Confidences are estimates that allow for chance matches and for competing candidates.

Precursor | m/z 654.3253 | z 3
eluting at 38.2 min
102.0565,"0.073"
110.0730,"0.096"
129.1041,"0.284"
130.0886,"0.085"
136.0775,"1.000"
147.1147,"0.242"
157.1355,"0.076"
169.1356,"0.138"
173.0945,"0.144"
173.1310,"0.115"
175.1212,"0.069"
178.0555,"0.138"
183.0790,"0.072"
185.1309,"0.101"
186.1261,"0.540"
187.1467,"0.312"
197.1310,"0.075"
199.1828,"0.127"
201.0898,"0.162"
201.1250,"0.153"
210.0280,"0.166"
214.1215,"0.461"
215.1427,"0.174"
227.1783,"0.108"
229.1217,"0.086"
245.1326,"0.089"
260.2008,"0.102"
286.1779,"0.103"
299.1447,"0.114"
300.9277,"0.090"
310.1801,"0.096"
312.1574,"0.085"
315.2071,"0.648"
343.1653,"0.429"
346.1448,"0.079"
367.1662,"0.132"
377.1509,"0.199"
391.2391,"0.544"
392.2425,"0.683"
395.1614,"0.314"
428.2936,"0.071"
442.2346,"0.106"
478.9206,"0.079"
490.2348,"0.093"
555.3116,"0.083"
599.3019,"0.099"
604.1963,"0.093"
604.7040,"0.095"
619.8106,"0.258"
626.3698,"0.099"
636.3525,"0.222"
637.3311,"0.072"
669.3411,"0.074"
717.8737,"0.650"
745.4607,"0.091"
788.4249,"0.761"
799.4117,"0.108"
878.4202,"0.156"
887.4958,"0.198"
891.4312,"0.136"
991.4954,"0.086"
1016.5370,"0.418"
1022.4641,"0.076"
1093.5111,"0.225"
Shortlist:
1. EAYYPVN(+0.98)NDKNTQIYK - outside chance
2. EAYYPVNNDKN(+0.98)TQIYK - outside chance
3. EAYYPVNN(+0.98)DKNTQIYK - outside chance
These differ only in where the modification sits.
Measured neutral mass: 1959.954 Da
Matched peaks, taking the likeliest candidate: a1 at 102.0565 | y1-H2O at 129.1041 | y1-NH3 at 130.0886 | immonium Y at 136.0775 | y1 at 147.1147 | a2 at 173.0945 | b2-H2O at 183.0790 | b2 at 201.0898 | y2 at 310.1801 | PVN(+0.98) internal at 312.1574 | b3-H2O at 346.1448 | y10²⁺ at 619.8106 | y11²⁺ at 669.3411 | y12²⁺ at 717.8737 | y13²⁺ at 799.4117

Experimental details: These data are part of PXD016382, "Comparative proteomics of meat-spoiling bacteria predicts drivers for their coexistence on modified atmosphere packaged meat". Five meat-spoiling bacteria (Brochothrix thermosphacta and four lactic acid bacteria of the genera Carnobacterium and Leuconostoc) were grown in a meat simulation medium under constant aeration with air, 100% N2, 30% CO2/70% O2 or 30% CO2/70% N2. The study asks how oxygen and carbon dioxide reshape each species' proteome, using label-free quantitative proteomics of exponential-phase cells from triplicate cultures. The protease used was trypsin. The instrument in this experiment was Q Exactive HF-X; ions were fragmented by HCD.